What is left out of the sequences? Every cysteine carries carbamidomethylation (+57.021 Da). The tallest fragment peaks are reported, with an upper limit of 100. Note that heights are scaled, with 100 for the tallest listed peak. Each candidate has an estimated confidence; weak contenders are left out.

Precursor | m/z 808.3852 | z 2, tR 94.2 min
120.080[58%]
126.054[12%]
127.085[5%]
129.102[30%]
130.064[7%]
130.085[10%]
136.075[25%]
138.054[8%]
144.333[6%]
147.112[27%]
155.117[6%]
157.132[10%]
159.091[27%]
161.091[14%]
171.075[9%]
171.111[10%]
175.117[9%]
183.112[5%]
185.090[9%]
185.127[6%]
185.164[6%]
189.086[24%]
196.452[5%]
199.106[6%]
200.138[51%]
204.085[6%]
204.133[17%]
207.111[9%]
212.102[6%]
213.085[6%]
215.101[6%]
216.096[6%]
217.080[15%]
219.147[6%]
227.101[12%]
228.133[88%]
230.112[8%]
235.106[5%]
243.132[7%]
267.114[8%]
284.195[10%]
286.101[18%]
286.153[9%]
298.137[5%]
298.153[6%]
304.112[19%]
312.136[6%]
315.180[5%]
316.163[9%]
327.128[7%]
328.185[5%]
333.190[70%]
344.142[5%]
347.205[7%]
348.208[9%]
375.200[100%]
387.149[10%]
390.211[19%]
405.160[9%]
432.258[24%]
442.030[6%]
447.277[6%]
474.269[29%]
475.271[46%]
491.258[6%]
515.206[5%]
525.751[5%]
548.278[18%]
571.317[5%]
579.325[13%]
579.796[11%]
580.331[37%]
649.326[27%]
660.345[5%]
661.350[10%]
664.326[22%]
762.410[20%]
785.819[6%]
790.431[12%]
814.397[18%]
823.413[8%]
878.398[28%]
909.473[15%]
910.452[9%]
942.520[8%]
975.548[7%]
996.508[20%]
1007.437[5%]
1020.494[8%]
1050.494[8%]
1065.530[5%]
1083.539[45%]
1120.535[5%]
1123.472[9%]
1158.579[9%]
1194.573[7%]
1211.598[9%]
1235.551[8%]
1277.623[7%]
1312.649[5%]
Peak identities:
120.080	Imm-F
129.102	y1-H2O
130.085	y1-NH3
147.112	y1
159.091	Imm-W
161.091	a2
171.075	b2-H2O
189.086	b2
204.133	y2
286.101	b3-H2O
304.112	b3
387.149	b4-H2O
390.211	y3
405.160	b4
491.258	y4
515.206	b5-H2O
548.278	y5
649.326	y6
762.410	y7
909.473	y8
996.508	y9
1065.530	y10-H2O
1083.539	y10
1194.573	y11-NH3
1211.598	y11
1312.649	y12
Hits:
#1 TSDTQSSFLTGTWGK (high, 99%)
Intensity explained: 32% | Cleavages seen: 13 of 14 | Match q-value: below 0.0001 | Organism: Sparus aurata | Precursor neutral mass: 1614.756 Da | Residues whose order the peaks leave open: T1-S2

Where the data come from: Derived from Sparus aurata. The sample: material: skin mucus; treatment: hypoxia. The proteins were cleaved with trypsin. MS/MS acquired on Q Exactive.